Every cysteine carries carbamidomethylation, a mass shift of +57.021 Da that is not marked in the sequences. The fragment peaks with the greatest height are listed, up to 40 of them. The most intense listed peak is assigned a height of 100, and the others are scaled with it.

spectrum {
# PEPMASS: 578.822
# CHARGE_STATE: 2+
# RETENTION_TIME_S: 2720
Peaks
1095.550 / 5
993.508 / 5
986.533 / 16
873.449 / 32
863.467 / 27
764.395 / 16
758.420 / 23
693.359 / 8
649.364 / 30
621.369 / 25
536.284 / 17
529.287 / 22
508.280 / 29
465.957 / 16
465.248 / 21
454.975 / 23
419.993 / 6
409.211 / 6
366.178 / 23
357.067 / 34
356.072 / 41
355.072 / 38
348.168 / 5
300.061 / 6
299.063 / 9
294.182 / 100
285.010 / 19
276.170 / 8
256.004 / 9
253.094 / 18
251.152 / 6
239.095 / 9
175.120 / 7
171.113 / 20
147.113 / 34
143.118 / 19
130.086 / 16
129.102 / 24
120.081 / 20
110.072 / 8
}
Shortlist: {"VAIN[Deamidated]HIVDFK": "99%"}
Mods: deamidation on N4 | Monoisotopic mass: 1155.6288 Da | Share of listed intensity explained: 69% | Organism: Homo sapiens | Observed mass: 1155.629 Da
Peak annotations:
110.072	imm H
120.081	imm F
129.102	y1-H2O
130.086	y1-NH3
143.118	a2
147.113	y1
171.113	b2
251.152	internal HI
253.094	internal N[Deamidated]H
276.170	y2-H2O
294.182	y2
366.178	internal IN[Deamidated]H
409.211	y3
465.248	internal N[Deamidated]HIV
508.280	y4
529.287	y9 2+
536.284	b5
621.369	y5
649.364	b6
758.420	y6
863.467	b8
873.449	y7
986.533	y8
993.508	b9-NH3

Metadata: Organism(s): Homo sapiens. Acquired with HCD fragmentation.